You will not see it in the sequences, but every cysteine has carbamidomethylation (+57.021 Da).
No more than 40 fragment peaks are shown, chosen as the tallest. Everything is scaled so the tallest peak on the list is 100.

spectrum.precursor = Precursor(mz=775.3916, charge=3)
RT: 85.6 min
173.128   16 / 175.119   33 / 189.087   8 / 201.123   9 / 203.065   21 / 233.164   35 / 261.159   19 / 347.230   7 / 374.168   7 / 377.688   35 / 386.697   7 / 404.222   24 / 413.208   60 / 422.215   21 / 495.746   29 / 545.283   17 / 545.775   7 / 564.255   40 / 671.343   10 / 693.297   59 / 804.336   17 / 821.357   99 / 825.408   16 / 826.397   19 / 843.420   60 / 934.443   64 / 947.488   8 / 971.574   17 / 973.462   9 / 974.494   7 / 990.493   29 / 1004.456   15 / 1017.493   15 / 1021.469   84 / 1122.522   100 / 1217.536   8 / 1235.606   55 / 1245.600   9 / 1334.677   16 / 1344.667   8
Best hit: (carb)-KSDPSLTAFVLTSLQECTQR (moderate, 80%); K(carb)SDPSLTAFVLTSLQECTQR (very weak, 5%)
Protein's organism: Dreissena polymorpha
Marked peaks (top candidate): 1122.522 [y9], 821.357 [y6], 1021.469 [y8], 934.443 [y7], 413.208 [b8-H2O²⁺], 843.420 [b8], 693.297 [y5], 1235.606 [y10], 564.255 [y4], 377.688 [b7-H2O²⁺], 175.119 [y1], 990.493 [b9], 495.746 [b9²⁺], 404.222 [y3], 422.215 [b8²⁺], 203.065 [int SD], 826.397 [b8-NH3], 804.336 [y6-NH3], 545.283 [b10²⁺], 1334.677 [y11], 825.408 [b8-H2O], 173.128 [int SL-CO], 1004.456 [y8-NH3], 671.343 [b6], 973.462 [b9-NH3], 201.123 [int SL], 189.087 [int TS], 386.697 [b7²⁺], 374.168 [b3]

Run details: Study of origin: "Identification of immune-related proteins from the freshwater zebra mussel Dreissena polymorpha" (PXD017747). Organism: Dreissena polymorpha. Digest: trypsin. What were the spectra measured on? Q Exactive HF.